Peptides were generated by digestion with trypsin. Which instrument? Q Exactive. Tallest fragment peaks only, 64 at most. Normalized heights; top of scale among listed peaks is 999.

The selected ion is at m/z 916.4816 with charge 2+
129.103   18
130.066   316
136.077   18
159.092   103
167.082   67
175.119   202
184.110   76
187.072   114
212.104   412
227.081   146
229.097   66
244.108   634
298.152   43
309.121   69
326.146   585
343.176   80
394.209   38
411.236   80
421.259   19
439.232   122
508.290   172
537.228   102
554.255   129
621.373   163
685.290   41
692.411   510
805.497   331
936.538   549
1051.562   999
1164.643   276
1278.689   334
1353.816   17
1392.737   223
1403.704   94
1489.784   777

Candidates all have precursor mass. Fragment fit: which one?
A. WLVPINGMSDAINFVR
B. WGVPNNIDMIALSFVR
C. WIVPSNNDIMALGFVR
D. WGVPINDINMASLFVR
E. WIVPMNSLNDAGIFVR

B
Matches (b and y ions) = 2 for A, 14 for B, 2 for C, 8 for D and 2 for E.

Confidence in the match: 99%
Peak assignments: 159.092 is Imm-W, 175.119 is y1, 184.110 is internal-PN-CO, 212.104 is internal-PN, 244.108 is b2, 326.146 is internal-PNN, 343.176 is b3, 421.259 is y3, 439.232 is internal-PNNI, 508.290 is y4, 554.255 is internal-PNNID, 621.373 is y5, 692.411 is y6, 805.497 is y7, 936.538 is y8, 1051.562 is y9, 1164.643 is y10, 1278.689 is y11, 1392.737 is y12, 1489.784 is y13